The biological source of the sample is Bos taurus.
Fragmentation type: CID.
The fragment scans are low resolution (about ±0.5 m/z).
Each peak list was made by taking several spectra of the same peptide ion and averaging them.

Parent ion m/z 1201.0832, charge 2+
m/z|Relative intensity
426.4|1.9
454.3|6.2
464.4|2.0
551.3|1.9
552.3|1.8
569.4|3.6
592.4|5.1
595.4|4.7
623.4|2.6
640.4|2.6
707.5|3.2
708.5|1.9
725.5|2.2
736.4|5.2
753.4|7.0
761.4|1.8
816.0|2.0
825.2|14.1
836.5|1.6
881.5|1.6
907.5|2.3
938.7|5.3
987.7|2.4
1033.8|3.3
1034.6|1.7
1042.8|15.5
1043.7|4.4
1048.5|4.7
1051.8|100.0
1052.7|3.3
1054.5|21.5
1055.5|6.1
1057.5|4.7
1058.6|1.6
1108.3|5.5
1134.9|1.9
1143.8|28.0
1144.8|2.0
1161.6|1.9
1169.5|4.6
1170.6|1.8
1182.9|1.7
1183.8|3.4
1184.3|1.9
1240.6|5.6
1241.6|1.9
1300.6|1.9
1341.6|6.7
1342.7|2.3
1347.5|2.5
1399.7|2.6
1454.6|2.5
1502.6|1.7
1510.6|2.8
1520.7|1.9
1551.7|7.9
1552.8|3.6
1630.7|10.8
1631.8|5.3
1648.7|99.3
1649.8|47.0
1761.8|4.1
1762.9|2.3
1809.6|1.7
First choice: DAIPENLPPLTADFAEDKDVCK
Conf.: almost certain, 99%
Modified residues: none | Intensity explained: 83% | Bonds covered: 15 of 21 | From protein: Albumin (ALB, P02769) | Residues the ladder does not order: P4-E5, A15-E16, K18-K22
Explained peaks: {"y5": 592.4, "b6-NH3": 623.4, "b6": 640.4, "y6": 707.5, "y6 iso1": 708.5, "a7": 725.5, "b7-NH3": 736.4, "b7": 753.4, "y15++": 825.2, "y8": 907.5, "y17++": 938.7, "y19-H2O++": 1042.8, "y19++": 1051.8, "y9": 1054.5, "y9 iso1": 1055.5, "y20++": 1108.3, "y21++": 1143.8, "b11": 1161.6, "y10": 1169.5, "y10 iso1": 1170.6, "y11": 1240.6, "y11 iso1": 1241.6, "y12": 1341.6, "y12 iso1": 1342.7, "y13": 1454.6, "y14": 1551.7, "y14 iso1": 1552.8, "y15-H2O": 1630.7, "y15": 1648.7, "y15 iso1": 1649.8, "y16": 1761.8, "y16 iso1": 1762.9}